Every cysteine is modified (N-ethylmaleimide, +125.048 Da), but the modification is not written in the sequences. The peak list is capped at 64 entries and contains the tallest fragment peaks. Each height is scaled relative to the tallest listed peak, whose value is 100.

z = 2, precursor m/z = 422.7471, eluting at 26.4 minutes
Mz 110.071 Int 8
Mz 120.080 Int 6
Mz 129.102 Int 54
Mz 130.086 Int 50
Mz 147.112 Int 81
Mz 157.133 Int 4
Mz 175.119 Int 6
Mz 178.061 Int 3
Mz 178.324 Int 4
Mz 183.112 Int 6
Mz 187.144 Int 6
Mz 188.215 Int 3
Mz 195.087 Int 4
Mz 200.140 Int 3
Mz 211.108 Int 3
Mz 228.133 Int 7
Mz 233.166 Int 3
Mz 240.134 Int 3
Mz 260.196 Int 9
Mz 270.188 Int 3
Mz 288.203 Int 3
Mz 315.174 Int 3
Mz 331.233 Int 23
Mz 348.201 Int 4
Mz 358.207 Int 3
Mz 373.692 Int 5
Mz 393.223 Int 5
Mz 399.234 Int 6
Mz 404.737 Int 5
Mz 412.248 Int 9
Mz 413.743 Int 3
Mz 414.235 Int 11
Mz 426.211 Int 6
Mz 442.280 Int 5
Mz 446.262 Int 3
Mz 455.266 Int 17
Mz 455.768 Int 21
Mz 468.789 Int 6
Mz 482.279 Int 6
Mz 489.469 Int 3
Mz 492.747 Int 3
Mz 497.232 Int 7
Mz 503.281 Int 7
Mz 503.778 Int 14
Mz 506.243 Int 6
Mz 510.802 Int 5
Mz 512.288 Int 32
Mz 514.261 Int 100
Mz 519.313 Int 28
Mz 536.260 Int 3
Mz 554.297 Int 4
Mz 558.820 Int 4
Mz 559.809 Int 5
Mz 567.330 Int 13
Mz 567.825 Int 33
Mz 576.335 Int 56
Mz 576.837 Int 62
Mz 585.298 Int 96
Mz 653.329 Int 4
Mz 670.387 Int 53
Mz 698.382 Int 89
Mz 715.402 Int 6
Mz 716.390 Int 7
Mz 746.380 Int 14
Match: RLEDALK (low)
Matched peaks: y1-H2O 129.102 | y1-NH3 130.086 | y1 147.112 | y2 260.196 | b2 270.188 | y3 331.233 | b3 399.234 | p-H2O++ 413.743 | p-NH3++ 414.235 | y4 446.262 | b4-NH3 497.232 | b4 514.261 | b5 585.298 | a6 670.387 | b6 698.382

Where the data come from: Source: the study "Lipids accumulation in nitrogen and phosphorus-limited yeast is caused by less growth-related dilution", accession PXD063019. The study covers Yarrowia lipolytica and Rhodotorula toruloides. Enzyme: trypsin. The method of fragmentation was HCD.